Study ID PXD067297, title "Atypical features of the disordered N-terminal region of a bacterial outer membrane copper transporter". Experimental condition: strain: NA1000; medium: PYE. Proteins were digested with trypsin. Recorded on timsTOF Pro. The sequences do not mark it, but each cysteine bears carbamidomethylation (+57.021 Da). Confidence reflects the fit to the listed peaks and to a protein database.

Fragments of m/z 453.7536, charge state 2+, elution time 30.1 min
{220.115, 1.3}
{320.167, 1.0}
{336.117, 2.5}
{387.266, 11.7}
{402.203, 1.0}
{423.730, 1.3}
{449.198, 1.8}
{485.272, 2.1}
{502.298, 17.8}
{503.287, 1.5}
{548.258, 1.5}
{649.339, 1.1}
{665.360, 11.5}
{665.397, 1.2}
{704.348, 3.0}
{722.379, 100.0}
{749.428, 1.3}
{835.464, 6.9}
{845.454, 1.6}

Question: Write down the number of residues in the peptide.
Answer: It has 8 residues.

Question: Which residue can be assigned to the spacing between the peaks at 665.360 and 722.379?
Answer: For a gap of 57.019, the match is glycine (G), with residue mass 57.021.

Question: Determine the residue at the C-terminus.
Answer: Arginine, symbol R.

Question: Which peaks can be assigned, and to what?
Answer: 387.266 = y3, 502.298 = y4, 665.360 = y5, 722.379 = y6, 835.464 = y7, 485.272 = y4-NH3, 336.117 = internal GYD, 449.198 = internal LGYD

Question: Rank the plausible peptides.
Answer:
1. ALGYDLVR - 0.99